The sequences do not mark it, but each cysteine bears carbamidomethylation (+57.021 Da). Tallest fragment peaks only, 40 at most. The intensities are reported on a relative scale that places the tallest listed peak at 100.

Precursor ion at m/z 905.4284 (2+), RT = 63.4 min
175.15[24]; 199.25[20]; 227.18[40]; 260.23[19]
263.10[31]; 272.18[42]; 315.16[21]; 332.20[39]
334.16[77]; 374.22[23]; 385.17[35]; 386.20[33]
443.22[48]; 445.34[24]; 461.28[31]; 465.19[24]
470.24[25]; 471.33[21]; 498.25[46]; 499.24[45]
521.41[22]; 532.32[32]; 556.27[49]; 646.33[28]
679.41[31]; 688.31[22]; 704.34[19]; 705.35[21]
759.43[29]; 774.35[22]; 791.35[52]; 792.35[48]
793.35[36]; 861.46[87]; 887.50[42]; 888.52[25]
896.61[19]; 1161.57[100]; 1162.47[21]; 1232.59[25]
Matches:
  DM[Oxidation]AMLAPGYTQTLEPR (prob. 98%)
PTMs: oxidation on M2
Elemental formula: C77H124N20O26S2
Theoretical neutral mass: 1808.8437 Da
Error: -0.8 ppm
Intensity explained: 28%
Bonds covered: 7 of 15
Neutral mass: 1808.842 Da
Stretches of unproven order: D1-M2, P7-E14
Annotated peaks: [(1161.57, "y10"), (334.16, "b3"), (272.18, "y2"), (263.10, "b2"), (1232.59, "y11"), (175.15, "y1"), (465.19, "b4"), (774.35, "y14^2"), (1162.47, "y10 M+1"), (896.61, "prec-H2O^2")]

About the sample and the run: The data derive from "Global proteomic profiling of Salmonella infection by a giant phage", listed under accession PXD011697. Species of origin: Salmonella phage SPN3US. Sample conditions: material: cells; medium: M9CA medium with glucose. Protease: trypsin. Tandem mass spectra were obtained on Orbitrap Fusion Lumos. The fragment scans are low resolution (about ±0.5 m/z).